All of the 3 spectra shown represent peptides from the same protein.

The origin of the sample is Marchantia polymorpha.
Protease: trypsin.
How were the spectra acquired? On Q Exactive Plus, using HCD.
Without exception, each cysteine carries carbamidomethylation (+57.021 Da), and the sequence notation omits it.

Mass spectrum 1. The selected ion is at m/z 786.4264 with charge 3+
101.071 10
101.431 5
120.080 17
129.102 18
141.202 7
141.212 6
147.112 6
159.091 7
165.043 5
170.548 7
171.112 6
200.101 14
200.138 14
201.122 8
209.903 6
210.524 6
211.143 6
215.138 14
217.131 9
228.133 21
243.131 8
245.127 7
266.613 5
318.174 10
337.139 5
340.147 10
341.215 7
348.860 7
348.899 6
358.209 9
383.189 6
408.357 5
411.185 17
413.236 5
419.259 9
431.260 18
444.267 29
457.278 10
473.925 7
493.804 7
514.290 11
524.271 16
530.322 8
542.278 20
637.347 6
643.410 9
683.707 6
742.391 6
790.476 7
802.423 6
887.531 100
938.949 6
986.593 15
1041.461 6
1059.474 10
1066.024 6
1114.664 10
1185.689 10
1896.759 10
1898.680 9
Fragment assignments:
- 147.112: y1+ +K
- 318.174: y3+ +GN
- 431.260: y4+ +L
- 530.322: y5+ +V
- 643.410: y6+ +L
- 790.476: y7+ +F
- 887.531: y8+ +P
- 444.267: y8++
- 986.593: y9+ +V
- 493.804: y9++
- 1114.664: y10+ +Q
- 1185.689: y11+ +A
- 243.131: b2+ +EL
- 542.278: b5+ +DAL
- 742.391: b7+ +LS
- 1059.474: b10+ +DDS
- 129.102: y1-H2O+
- 340.147: b3-H2O+
- 411.185: b4-H2O+
- 524.271: b5-H2O+
- 637.347: b6-H2O+
- 1041.461: b10-H2O+
- 215.138: a2+
- 171.112: LG internal
- 200.101: AQ internal
- 200.138: QV-CO internal
- 201.122: LS internal
- 217.131: PF-CO internal
- 228.133: QV internal
- 245.127: PF internal
- 358.209: PFL internal
- 413.236: LDAL internal
- 457.278: VPFL internal
- 101.071: immonium Q
- 120.080: immonium F
Matches:
  ELDALLSDDSLAQVPFLVLGNK	very strong

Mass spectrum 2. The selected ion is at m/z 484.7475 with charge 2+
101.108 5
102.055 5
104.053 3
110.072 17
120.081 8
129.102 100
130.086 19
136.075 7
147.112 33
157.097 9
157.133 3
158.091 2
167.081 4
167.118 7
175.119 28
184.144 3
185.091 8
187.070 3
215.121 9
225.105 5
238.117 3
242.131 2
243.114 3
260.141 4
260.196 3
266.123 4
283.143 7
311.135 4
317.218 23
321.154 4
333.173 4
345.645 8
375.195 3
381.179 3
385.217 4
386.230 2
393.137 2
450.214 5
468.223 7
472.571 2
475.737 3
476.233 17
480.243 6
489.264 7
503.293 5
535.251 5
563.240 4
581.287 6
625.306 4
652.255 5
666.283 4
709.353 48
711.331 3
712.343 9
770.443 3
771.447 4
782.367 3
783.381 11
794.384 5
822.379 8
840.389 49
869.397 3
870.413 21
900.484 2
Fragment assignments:
- 147.112: y1+ +K
- 260.196: y2+ +I
- 317.218: y3+ +G
- 489.264: y5+ +GD
- 709.353: y7+ +GY
- 840.389: y8+ +M
- 260.141: b2+ +KM
- 822.379: b8+
- 129.102: y1-H2O+
- 130.086: y1-NH3+
- 242.131: b2-H2O+
- 243.114: b2-NH3+
- 101.108: a1+
- 794.384: a8+
- 475.737: p-H2O++
- 476.233: p-NH3++
- 393.137: GYGD internal
- 104.053: immonium M
- 136.075: immonium Y
Matches:
  KMGYGDGIK	very strong

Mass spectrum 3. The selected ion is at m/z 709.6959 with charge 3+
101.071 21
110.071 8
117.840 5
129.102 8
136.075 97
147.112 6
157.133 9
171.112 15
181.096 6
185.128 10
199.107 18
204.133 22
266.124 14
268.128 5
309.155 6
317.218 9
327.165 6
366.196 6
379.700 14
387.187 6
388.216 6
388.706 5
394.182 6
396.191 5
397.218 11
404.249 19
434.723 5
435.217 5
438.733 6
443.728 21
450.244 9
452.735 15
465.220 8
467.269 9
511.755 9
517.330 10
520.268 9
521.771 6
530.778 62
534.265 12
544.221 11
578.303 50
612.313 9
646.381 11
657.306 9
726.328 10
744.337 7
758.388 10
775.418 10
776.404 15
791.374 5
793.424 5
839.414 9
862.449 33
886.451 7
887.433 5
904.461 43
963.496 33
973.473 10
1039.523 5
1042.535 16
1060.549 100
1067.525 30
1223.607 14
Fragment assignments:
- 147.112: y1+ +K
- 204.133: y2+ +G
- 317.218: y3+ +I
- 404.249: y4+ +S
- 517.330: y5+ +L
- 646.381: y6+ +E
- 775.418: y7+ +E
- 388.216: y7++
- 862.449: y8+ +S
- 963.496: y9+ +T
- 1060.549: y10+ +P
- 530.778: y10++
- 1223.607: y11+ +Y
- 612.313: y11++
- 839.414: y15++
- 185.128: b2+ +LA
- 450.244: b4+ +QH
- 578.303: b5+ +Q
- 776.404: b7+ +PT
- 388.706: b7++
- 904.461: b8+ +Q
- 452.735: b8++
- 1067.525: b9+ +Y
- 534.265: b9++
- 129.102: y1-H2O+
- 1042.535: y10-H2O+
- 521.771: y10-H2O++
- 758.388: b7-H2O+
- 379.700: b7-H2O++
- 886.451: b8-H2O+
- 887.433: b8-NH3+
- 443.728: b8-H2O++
- 157.133: a2+
- 1039.523: a9+
- 171.112: IG internal
- 181.096: PT-H2O internal
- 199.107: PT internal
- 266.124: QH internal
- 309.155: QPT-H2O internal
- 327.165: QPT internal
- 394.182: QHQ internal
- 465.220: AQHQ internal
- 544.221: PTSEE internal
- 657.306: PTSEEL internal
- 101.071: immonium Q
- 110.071: immonium H
- 136.075: immonium Y
Matches:
  LAQHQPTQYPTSEELSIGK	very strong

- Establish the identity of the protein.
  GTP-binding protein SAR1A (AXG93_3932s1170, A0A176VJ02).

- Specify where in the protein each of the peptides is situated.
  LAQHQPTQYPTSEELSIGK (370-388), ELDALLSDDSLAQVPFLVLGNK (453-474), KMGYGDGIK (522-530).

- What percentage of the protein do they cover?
  50 of 537 residues, which is 9%.